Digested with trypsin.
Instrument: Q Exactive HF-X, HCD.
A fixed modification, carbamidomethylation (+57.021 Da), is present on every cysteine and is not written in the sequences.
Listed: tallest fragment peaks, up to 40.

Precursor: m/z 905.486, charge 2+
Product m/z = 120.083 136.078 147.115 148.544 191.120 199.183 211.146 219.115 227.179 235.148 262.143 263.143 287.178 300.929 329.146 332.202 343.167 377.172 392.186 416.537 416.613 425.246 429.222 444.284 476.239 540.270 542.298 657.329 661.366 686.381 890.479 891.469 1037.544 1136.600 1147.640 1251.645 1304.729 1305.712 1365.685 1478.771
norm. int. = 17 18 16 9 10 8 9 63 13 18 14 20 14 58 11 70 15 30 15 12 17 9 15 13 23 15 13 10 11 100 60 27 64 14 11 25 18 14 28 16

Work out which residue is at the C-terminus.
That is lysine (K).

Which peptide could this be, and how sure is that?
FAILNDVFGFPLVDDK
Confidence in the match: very strong, 99%
Alternatives: nothing close

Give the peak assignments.
immonium F	120.08
y1	147.12
a2	191.12
int IL-28	199.18
int PL	211.15
b2	219.12
int IL	227.18
y2	262.14
b3	332.20
int LND	343.17
y3	377.17
int PLVD	425.25
y4	476.24
int PLVDD	540.27
b6-17	657.33
y6	686.38
y8	890.48
y9	1037.54
y11	1251.65
y12	1365.69
y13	1478.77